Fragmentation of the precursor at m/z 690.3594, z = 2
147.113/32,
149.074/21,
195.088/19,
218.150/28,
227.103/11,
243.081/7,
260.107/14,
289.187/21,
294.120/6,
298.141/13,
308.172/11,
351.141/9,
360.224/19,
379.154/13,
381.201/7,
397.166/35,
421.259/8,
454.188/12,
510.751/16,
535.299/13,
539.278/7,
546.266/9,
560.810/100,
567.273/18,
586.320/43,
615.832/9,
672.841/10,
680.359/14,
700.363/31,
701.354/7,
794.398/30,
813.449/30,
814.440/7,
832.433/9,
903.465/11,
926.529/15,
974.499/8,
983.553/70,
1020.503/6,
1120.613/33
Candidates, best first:
* MQHGLINPEAAAK | 99%
Modified residues: none; Molecular formula: C59H98N18O18S; Monoisotopic mass: 1378.7027 Da; Species: Bombyx mori; Observed mass: 1378.704 Da; Order taken from the database: M1-Q2, P8-E9
Fragment ions: 147.11 (y1); 195.09 (internal-HG); 218.15 (y2); 227.10 (internal-PE); 243.08 (b2-NH3); 260.11 (b2); 289.19 (y3); 298.14 (internal-PEA); 308.17 (internal-HGL); 360.22 (y4); 379.15 (b3-H2O); 397.17 (b3); 421.26 (internal-HGLI); 454.19 (b4); 510.75 (b9(2+)); 539.28 (a5); 546.27 (b10(2+)); 560.81 (y11(2+)); 567.27 (b5); 586.32 (y6); 615.83 (y12-H2O(2+)); 680.36 (b6); 700.36 (y7); 794.40 (b7); 813.45 (y8); 926.53 (y9); 983.55 (y10); 1020.50 (b9); 1120.61 (y11)

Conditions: Sample source (organism): Bombyx mori. Sample details: material: whole animal; time: pupa, day 3 post-pupation; stage: pupa. Peptides were produced with trypsin as the protease. Instrument: Orbitrap Exploris 480, HCD.